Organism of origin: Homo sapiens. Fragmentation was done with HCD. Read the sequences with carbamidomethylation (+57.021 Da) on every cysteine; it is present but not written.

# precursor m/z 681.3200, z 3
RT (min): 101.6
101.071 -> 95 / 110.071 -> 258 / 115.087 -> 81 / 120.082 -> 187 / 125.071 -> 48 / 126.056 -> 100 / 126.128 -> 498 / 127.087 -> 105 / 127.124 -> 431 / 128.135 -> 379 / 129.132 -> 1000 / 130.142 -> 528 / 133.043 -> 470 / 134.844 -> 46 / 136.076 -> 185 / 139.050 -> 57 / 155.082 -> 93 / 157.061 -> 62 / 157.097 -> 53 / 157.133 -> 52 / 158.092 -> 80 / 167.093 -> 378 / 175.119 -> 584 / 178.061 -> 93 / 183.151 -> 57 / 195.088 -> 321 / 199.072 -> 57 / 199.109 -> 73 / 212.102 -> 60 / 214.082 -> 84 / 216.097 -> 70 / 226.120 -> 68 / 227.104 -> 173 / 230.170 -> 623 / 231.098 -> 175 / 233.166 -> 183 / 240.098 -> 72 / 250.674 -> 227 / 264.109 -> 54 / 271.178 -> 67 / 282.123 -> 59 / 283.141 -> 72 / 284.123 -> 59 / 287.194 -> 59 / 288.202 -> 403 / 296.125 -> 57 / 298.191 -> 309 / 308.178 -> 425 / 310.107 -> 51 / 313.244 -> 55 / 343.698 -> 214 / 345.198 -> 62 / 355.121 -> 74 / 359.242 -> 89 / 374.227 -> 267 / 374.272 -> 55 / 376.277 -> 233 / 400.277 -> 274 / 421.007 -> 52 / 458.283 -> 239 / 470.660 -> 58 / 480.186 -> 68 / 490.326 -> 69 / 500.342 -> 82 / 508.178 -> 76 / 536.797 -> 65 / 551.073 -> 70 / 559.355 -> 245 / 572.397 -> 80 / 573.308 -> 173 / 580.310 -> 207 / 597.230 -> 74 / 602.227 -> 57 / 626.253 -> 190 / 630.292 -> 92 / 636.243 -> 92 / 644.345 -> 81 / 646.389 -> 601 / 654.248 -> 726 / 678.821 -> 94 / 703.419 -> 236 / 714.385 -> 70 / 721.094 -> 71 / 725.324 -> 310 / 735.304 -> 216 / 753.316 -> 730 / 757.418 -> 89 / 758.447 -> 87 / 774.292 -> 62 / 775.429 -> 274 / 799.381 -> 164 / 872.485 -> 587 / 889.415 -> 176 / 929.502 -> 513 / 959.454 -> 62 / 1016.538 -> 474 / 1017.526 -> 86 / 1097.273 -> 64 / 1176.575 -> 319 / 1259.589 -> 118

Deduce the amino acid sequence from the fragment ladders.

The precursor m/z of 681.3200 at charge 3+ translates to a neutral mass of 2040.938 Da.

y series, read from the C-terminus, beginning at water plus a proton (19.018):
y1 175.119: +156.101 = R
y2 288.202: +113.083 = L/I
y3 359.242: +71.040 = A
y5 559.355: +200.113 = a gap consistent with L/I + S, or T + V
y6 646.389: +87.034 = S
y7 775.429: +129.040 = E
y8 872.485: +97.056 = P
y9 929.502: +57.017 = G
y10 1016.538: +87.036 = S
y11 1176.575: +160.037 = C(+57.02)
Gap between the last y ion and the whole peptide (MH+): 865.37 = unidentified residues

b-ion series, N-terminus onward, starting at 1.007 (a proton):
b2 195.088: +194.081 = a gap consistent with G + H
b3 282.123: +87.035 = S
b(n) 597.230: +315.107 = a gap consistent with E + W
b(n) 654.248: +57.018 = G
b(n) 753.316: +99.068 = V

Between the cleavages of b 753.316 and y 1176.575, by the precursor mass: 113.06 = L/I

From these steps alone: [194.081]S[315.107]GVLCSGPES[200.113]ALR. L is written for L/I.

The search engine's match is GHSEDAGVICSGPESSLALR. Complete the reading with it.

The gap of 194.081 is GH, calculated 194.080.
The gap of 315.107 is EDA, calculated 315.107.
The gap of 200.113 is SL, calculated 200.116.
Whole peptide: calculated 2040.953 Da, measured 2040.938.

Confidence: 99%
What each peak is: 110.071 = imm. H; 133.043 = imm. C(cam); 158.092 = y1-NH3; 167.093 = a2; 175.119 = y1; 195.088 = b2; 264.109 = b3-H2O; 271.178 = y2-NH3; 282.123 = b3; 284.123 = internal-GPE; 288.202 = y2; 359.242 = y3; 508.178 = b5-H2O; 559.355 = y5; 597.230 = b6; 626.253 = a7; 636.243 = b7-H2O; 646.389 = y6; 654.248 = b7; 725.324 = a8; 735.304 = b8-H2O; 753.316 = b8; 757.418 = y7-H2O; 775.429 = y7; 872.485 = y8; 929.502 = y9; 1016.538 = y10; 1176.575 = y11